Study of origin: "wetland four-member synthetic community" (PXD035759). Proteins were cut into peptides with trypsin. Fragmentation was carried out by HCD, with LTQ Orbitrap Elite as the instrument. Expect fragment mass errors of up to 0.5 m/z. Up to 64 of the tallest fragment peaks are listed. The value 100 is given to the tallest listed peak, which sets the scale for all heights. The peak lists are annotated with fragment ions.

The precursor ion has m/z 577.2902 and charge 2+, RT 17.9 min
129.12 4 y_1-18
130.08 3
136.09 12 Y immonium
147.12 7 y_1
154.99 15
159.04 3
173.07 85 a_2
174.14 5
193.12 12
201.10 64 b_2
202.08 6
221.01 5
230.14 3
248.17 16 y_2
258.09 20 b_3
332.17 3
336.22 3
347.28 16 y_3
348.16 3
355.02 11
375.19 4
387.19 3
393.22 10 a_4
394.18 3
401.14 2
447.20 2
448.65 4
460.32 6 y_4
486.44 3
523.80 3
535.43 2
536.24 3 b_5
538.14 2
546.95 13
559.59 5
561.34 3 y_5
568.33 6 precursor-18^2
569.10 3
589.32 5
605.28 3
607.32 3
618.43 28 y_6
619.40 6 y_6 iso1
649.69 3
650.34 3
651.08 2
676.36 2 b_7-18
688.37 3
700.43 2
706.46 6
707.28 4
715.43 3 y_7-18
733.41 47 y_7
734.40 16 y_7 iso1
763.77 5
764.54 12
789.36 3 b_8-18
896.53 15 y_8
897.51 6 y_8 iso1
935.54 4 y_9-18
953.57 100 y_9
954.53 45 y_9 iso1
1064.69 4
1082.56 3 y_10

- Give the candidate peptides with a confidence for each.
  AEGYDGTIVTK
Confidence: confident

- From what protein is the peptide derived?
  HYR domain-containing protein (Ccel_3197, B8I0G1, Ruminiclostridium cellulolyticum), residues 337 to 347.

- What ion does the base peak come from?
  m/z 953.57 is due to y_9, that is, the last 9 residues (GYDGTIVTK), charge 1+.

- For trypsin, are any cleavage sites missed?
  Zero missed sites.